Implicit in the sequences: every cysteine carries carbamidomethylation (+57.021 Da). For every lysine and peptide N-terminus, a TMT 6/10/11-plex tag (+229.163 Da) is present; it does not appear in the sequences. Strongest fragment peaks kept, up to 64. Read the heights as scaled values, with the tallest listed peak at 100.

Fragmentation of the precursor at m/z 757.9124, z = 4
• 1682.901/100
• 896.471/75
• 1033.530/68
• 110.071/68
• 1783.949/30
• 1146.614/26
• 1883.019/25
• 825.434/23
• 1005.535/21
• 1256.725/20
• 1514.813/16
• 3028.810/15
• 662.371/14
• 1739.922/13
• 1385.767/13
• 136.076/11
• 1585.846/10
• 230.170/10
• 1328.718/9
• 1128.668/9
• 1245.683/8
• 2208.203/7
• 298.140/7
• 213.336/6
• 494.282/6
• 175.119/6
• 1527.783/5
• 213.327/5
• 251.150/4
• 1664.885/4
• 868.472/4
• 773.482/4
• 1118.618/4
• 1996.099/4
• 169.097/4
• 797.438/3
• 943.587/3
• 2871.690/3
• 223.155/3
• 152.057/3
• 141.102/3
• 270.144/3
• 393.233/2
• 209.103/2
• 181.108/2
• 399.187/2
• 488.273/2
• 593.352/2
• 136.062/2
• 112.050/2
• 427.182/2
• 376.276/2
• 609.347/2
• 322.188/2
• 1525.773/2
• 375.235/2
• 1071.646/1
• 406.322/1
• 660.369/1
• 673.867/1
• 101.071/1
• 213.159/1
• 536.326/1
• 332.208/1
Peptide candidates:
1) YTPAYAHLVTPAEEGAGGAGLGPSKR, high, 99%
Mods: only the fixed ones; Chemical formula: C130[13C]8H216N34[15N]2O40; Calculated mass: 3027.6184 Da; Precursor error: +0.7 ppm; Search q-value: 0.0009; Source protein: Peroxisomal targeting signal 1 receptor (PEX5, P50542); Protein positions: 432-457; Organism: Homo sapiens; Stretches of unproven order: P3-A4, G15-A16, G18-A19, G20-L21, G22-K25
Peaks accounted for: H immonium = 110.071; Y immonium = 136.076; internal PA-CO = 141.102; internal PA = 169.097; y1 = 175.119; internal AH-CO = 181.108; internal AH = 209.103; internal LV = 213.159; internal HL-CO = 223.155; intact tag = 230.170; internal HL = 251.150; internal TPA = 270.144; internal PAE = 298.140; internal AHL = 322.188; b1 = 393.233; internal TPAE = 399.187; internal PAEE = 427.182; b2 = 494.282; y9²⁺ = 536.326; b4 = 662.371; b10²⁺ = 673.867; y5 = 773.482; a5 = 797.438; b5 = 825.434; a6 = 868.472; b6 = 896.471; y7 = 943.587; a7 = 1005.535; b7 = 1033.530; y9 = 1071.646; a8 = 1118.618; y10 = 1128.668; b8 = 1146.614; b9 = 1245.683; y12 = 1256.725; b10-H2O = 1328.718; y13 = 1385.767; b12 = 1514.813; y15 = 1585.846; y16-H2O = 1664.885; y16 = 1682.901; y17 = 1783.949; y18 = 1883.019; y19 = 1996.099

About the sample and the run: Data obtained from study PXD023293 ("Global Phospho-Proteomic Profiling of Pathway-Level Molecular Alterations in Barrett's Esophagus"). Sampled organism(s): Homo sapiens. Sample details: material: esophageal biopsy; multiplexed: Barrett's esophagus, paired adjacent normal and non-Barrett's control biopsies. The peptides come from proteins digested with trypsin. Tandem mass spectra were obtained on Q Exactive HF-X. The peak lists were processed by MaxQuant, which moves fragments of known charge to their 1+ m/z.